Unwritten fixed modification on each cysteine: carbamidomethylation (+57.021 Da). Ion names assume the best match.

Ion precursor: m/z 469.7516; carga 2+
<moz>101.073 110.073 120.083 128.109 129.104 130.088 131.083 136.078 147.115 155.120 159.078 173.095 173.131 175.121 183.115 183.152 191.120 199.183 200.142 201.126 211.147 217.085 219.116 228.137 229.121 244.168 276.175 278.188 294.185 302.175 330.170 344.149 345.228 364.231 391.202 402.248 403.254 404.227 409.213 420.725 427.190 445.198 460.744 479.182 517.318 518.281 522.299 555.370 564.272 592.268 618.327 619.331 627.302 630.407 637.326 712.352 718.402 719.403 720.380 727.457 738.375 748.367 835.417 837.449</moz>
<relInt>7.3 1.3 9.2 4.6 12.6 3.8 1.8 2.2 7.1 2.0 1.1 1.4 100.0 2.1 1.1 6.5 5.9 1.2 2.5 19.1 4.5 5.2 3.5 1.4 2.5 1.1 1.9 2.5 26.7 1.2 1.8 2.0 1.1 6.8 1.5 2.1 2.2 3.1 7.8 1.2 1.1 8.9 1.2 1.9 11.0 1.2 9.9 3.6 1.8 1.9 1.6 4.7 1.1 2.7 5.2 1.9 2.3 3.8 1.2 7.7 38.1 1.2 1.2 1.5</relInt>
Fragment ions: 147.115 is y1; 294.185 is y2; 409.213 is y3; 522.299 is y4; 637.326 is y5; 738.375 is y6; 837.449 is y7; 201.126 is b2; 302.175 is b3; 129.104 is y1-H2O; 130.088 is y1-NH3; 276.175 is y2-H2O; 391.202 is y3-H2O; 183.115 is b2-H2O; 627.302 is b6-H2O; 173.131 is a2; 460.744 is prec-H2O++; 217.085 is int(TD); 229.121 is int(DI); 330.170 is int(TDI); 344.149 is int(DID); 445.198 is int(TDID); 120.083 is imm F
Best hit: TVTDIDFK
Estimated probability: 99%
Modified residues: none
Theoretical neutral mass: 937.4757 Da
Precursor mass error: +13.8 ppm
Share of listed intensity explained: 69%
Organism: Carnobacterium maltaromaticum
Measured neutral mass: 937.489 Da

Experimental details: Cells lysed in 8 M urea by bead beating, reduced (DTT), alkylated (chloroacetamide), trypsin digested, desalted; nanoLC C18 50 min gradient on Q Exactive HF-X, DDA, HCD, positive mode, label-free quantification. Conditions of this sample: material: bacterial cells; medium: meat simulation medium; time: exponential growth phase. enzyme=trypsin. Precursors were fragmented using HCD; instrument: Q Exactive HF-X.